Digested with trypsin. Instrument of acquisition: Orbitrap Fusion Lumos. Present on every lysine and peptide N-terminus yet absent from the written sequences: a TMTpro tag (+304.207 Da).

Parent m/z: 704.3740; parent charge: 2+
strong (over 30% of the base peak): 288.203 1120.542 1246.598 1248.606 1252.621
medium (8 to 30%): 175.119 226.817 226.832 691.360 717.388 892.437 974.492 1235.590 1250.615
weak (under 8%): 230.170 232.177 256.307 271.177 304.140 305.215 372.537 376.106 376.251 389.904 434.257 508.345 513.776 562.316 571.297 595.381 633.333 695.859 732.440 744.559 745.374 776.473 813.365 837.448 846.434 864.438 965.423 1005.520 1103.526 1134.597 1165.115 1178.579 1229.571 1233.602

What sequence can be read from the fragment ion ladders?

The 2+ precursor ion, m/z 704.3740, has neutral mass 1406.733 Da.

y series, C-terminal end first, starting from the mass of water plus a proton (19.018):
y1 175.119: +156.101 = R
y2 288.203: +113.084 = L/I
y 717.388: +429.185 = unidentified residues
y 846.434: +129.046 = E
y 974.492: +128.058 = Q
Subtract the last y ion from the whole peptide (MH+): 433.25 = E with the terminal +304.21

Starting from a proton (1.007), the b series reads from the N-terminus:
b1 434.257: +433.250 = E with the terminal +304.21
b2 562.316: +128.059 = Q
b3 691.360: +129.044 = E
b5 892.437: +201.077 = a gap, perhaps N + S
b6 1005.520: +113.083 = L/I
b7 1120.542: +115.022 = D
Interval from the last b ion to the full peptide (MH+ less H2O): 269.19 = a gap, perhaps L/I + R

From these steps alone: EQE<gap 201.077>LDLR. L = Leu or Ile.

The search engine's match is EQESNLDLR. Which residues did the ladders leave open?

201.077 = SN (calculated 201.075)
Peptide mass: 1406.733 Da (calculated).

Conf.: very strong, 99%
Peak annotations: {"288.203": "y2", "1120.542": "b7", "175.119": "y1", "892.437": "b5", "974.492": "y8", "691.360": "b3", "717.388": "y6", "434.257": "b1", "305.215": "tag ion", "271.177": "y2-NH3", "1103.526": "b7-NH3", "562.316": "b2", "1005.520": "b6", "695.859": "prec-NH3 2+", "846.434": "y7", "864.438": "a5"}